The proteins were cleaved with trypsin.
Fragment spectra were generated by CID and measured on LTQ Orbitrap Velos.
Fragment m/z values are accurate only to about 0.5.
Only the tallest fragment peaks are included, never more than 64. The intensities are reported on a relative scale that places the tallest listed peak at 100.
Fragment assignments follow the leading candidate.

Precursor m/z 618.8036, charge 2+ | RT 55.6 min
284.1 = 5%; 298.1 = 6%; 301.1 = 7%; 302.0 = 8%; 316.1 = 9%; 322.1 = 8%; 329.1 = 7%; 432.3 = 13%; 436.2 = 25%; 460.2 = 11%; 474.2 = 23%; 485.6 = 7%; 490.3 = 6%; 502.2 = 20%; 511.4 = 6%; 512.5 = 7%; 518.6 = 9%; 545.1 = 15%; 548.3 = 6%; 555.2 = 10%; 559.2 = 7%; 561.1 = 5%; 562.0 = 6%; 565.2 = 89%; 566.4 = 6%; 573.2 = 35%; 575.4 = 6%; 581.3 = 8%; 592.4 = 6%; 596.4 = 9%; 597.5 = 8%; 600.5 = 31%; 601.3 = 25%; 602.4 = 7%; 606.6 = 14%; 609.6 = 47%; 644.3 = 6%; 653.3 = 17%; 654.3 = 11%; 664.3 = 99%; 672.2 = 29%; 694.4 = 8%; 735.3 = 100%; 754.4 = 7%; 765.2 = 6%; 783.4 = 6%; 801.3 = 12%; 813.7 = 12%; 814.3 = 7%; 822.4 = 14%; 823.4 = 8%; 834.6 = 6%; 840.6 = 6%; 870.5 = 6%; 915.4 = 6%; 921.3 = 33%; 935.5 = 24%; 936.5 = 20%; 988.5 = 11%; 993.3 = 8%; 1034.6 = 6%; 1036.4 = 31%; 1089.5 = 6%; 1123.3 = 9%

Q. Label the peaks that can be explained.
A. 322.1 [y(2) +FR], 436.2 [y(3) +N], 565.2 [y(4) +E], 664.3 [y(5) +V], 735.3 [y(6) +A], 921.3 [y(7) +W], 1036.4 [y(8) +D], 518.6 [y(8)(2+)], 1123.3 [y(9) +S], 316.1 [b(3) +LSD], 502.2 [b(4) +W], 573.2 [b(5) +A], 672.2 [b(6) +V], 801.3 [b(7) +E], 915.4 [b(8) +N], 548.3 [y(4)-NH3], 298.1 [b(3)-H2O], 555.2 [b(5)-H2O], 783.4 [b(7)-H2O], 474.2 [a(4)], 644.3 [a(6)], 609.6 [precursor-H2O(2+)], 566.4 [y(4) M+1]

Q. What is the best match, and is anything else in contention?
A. LSDWAVENFR
Certainty: confident, 99%

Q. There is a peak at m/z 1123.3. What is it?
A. The m/z 1123.3 peak is y(9), meaning the last 9 residues (SDWAVENFR), charge 1+.

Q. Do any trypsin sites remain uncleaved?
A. It has none.

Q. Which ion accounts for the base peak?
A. m/z 735.3 represents y(6), namely the last 6 residues (AVENFR), charge 1+.